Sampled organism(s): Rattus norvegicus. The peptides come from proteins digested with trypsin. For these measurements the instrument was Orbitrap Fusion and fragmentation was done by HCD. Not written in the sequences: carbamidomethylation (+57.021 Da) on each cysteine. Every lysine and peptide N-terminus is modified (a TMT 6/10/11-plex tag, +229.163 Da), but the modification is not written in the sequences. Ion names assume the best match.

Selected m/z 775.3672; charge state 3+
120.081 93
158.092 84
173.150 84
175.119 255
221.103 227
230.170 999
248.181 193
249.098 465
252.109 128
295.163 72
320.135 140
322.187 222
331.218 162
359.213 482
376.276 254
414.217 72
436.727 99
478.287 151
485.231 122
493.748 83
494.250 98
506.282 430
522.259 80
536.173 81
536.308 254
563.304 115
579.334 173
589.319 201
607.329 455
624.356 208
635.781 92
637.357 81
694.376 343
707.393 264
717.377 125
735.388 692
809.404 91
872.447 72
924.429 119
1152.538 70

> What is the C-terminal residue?
Lysine, K.

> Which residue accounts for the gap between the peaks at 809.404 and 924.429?
Gap: 115.025 | Match: aspartate (D) | Residue mass: 115.027

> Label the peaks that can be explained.
y1 at 376.28; y2 at 536.31; y3 at 637.36; y4 at 694.38; y5 at 809.40; y6 at 924.43; y8 at 1152.54; b1 at 359.21; b2 at 506.28; b3 at 607.33; b4 at 735.39; b5 at 872.45; b5²⁺ at 436.73; b6²⁺ at 493.75; b7²⁺ at 522.26; b3-H2O at 589.32; b4-H2O at 717.38; b6-NH3²⁺ at 485.23; b9-NH3²⁺ at 635.78; a1 at 331.22; a2 at 478.29; a3 at 579.33; a4 at 707.39; internal-HN at 252.11; imm F at 120.08; tag ion at 230.17; b6²⁺ iso1 at 494.25

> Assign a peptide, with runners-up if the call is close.
1) EFTQHNGEDLDDGTCK (99%)

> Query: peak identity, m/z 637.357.
Peak m/z 637.357 -> y3: the last 3 residues (TCK), charge 1+.

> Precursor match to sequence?
With a calculated m/z of 775.3670, the error comes to +0.2 ppm.

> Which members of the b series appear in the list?
b1, b2, b3, b4, b5, b6 and b7.

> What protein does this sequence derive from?
Calmodulin-regulated spectrin-associated protein 1 (Camsap1, D3Z8E6), residues 956 to 971; number of other genes with the same peptide: 1.